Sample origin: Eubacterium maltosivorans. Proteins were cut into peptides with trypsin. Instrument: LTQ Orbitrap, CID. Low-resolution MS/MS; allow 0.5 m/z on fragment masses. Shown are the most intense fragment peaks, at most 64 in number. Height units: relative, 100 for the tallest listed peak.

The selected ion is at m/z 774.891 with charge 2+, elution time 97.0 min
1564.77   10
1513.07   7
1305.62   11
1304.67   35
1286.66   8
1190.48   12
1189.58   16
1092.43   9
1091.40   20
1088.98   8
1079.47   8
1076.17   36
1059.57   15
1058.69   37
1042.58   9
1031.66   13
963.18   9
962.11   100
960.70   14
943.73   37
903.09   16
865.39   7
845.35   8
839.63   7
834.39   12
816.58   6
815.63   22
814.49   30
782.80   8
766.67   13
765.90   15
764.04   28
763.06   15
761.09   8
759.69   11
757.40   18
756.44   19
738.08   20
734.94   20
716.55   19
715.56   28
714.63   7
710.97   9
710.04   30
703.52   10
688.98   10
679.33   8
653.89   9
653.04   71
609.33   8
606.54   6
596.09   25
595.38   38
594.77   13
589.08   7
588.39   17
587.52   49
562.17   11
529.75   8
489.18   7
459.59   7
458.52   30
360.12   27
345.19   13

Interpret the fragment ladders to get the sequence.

The 2+ precursor at m/z 774.891 corresponds to a neutral mass of 1547.767 Da.

We read the y series from the C-terminus, starting from water plus a proton (19.018):
y? 345.19: +326.17 = possibly Y + Y
y? 458.52: +113.33 = L/I
y? 587.52: +129.00 = E
y? 715.56: +128.04 = K/Q
y? 814.49: +98.93 = V
y? 943.73: +129.24 = E
y? 1058.69: +114.96 = D
y? 1189.58: +130.89 = M
y? 1304.67: +115.09 = D
From: last y ion; to: whole peptide (MH+); difference: 244.10 = a gap that could be D + E, or F + P, or L/I + M, or M(+15.99) + P

Beginning at a proton (1.007), read the b ions from the N-terminus:
b? 360.12: +359.11 = an unassigned stretch
b? 834.39: +474.27 = an unassigned stretch
b? 1091.40: +257.01 = a gap that could be A + W, or E + K/Q, or R + T

Result: (244.10 Da)DMDEV(K/Q)EL(326.17 Da), incomplete where a mass is shown. L = Leu or Ile.

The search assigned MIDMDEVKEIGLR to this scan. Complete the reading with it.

Gap 244.10 -> MI (244.125)
Gap 326.17 -> GLR (326.207)
Total: 1547.769 Da calculated, 1547.767 Da from the precursor.

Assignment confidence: 99%
Ions assigned: 653.04 is y11(2+) | 587.52 is y5 | 595.38 is y10(2+) | 943.73 is y8 | 1058.69 is y9 | 1304.67 is y11 | 814.49 is y7 | 458.52 is y4 | 715.56 is y6 | 360.12 is b3 | 1091.40 is b9 | 588.39 is y5 isotope | 1189.58 is y10 | 1059.57 is y9 isotope | 765.90 is prec-H2O(2+) | 345.19 is y3 | 1190.48 is y10 isotope | 834.39 is b7 | 1305.62 is y11 isotope | 1092.43 is b9 isotope | 529.75 is y9(2+) | 1286.66 is y11-H2O | 459.59 is y4 isotope